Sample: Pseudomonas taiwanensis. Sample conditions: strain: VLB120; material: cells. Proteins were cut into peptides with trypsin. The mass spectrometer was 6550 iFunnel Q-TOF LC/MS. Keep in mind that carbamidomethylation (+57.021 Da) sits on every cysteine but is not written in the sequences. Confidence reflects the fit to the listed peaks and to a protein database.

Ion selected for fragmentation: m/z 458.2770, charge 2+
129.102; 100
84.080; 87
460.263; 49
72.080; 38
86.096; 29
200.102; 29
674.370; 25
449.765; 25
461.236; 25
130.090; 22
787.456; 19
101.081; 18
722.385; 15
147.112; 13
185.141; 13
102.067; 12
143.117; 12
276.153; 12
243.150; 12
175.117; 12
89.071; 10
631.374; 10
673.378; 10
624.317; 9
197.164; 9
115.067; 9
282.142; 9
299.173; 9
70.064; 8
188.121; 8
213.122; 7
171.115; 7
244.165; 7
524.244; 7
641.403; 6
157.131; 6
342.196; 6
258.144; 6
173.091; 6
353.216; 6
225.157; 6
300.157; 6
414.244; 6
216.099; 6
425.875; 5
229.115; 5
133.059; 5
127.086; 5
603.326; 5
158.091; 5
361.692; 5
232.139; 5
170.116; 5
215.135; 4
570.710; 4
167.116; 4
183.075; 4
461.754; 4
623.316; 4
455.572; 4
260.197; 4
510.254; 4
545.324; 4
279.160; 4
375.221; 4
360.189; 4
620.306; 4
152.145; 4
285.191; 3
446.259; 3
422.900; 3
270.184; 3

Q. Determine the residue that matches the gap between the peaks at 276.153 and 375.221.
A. The step is 99.068; valine (V) has residue mass 99.068 and matches it.

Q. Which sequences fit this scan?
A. KIEVAVEK
ID confidence: 99%
Runners-up: -

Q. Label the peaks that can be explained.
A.
immonium V	72.080
immonium K-NH3	84.080
immonium L/I	86.096
y_1-H2O	129.102
y_1	147.112
b_2-NH3	225.157
y_2-H2O	258.144
y_2	276.153
internal-EVA-H2O	282.142
internal-EVA	300.157
b_3-H2O	353.216
y_3	375.221
y_4	446.259
p-NH3^2+	449.765
y_5	545.324
y_6	674.370
y_7	787.456